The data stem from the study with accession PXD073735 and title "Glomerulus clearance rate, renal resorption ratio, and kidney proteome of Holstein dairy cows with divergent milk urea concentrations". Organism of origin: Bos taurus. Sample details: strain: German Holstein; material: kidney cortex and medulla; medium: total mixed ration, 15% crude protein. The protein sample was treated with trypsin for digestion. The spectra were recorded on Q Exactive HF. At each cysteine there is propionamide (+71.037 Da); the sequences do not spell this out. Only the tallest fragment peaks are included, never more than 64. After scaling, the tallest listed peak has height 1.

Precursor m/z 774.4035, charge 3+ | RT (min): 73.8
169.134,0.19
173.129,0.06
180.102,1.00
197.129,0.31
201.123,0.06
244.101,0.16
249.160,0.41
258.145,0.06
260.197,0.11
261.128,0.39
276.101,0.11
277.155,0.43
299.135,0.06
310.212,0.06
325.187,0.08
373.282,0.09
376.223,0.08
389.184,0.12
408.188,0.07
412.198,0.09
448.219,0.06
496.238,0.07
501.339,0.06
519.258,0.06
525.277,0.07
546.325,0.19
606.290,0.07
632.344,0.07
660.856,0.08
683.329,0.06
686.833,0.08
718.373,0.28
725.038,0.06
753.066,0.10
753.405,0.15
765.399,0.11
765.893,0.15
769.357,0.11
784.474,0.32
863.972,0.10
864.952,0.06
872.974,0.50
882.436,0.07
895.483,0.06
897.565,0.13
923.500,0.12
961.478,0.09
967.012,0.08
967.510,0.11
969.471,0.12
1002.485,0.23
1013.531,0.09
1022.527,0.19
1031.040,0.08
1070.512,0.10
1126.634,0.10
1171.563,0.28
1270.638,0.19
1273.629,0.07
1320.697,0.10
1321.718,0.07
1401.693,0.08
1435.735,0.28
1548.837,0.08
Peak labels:
260.197 → y2 +LK
373.282 → y3 +L
501.339 → y4 +Q
784.474 → y6 +PW
897.565 → y7 +L
1126.634 → y9 +ND
632.344 → y10++ +H
1320.697 → y11 +G
660.856 → y11++
1435.735 → y12 +D
718.373 → y12++
1548.837 → y13 +I
872.974 → y15++ +PV
923.500 → y16++ +T
967.012 → y17++ +S
1031.040 → y18++ +Q
261.128 → b2 +LM(ox)
389.184 → b3 +Q
769.357 → b14++
863.972 → y15-H2O++
1022.527 → y18-NH3++
197.129 → b2-CH4SO
325.187 → b3-CH4SO
310.212 → int PVI
412.198 → int PWQ
967.510 → y17++ isotope
Top candidate: LM(ox)QSTPVIDGHNDLPWQLLK (confidence 99%)
PTMs: oxidation on M2
Chemical formula: C104H165N27O31S
Monoisotopic mass: 2320.1886 Da
Share of listed intensity explained: 43%
Bonds covered: 14 of 19
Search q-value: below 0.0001
Protein: Dipeptidase 1 (DPEP1, Q3SZM7)
Protein positions: 26-45
Organism: Bos taurus
Neutral mass: 2320.189 Da
Likely co-fragmented peptide: LYVTTSLYSAWDK (2+, m/z 773.89): b2 277.155, b3 376.223, y3 448.219, y4 519.258, y5 606.290, y7 882.436, y8 969.471, y9 1070.512, y10 1171.563, y11 1270.638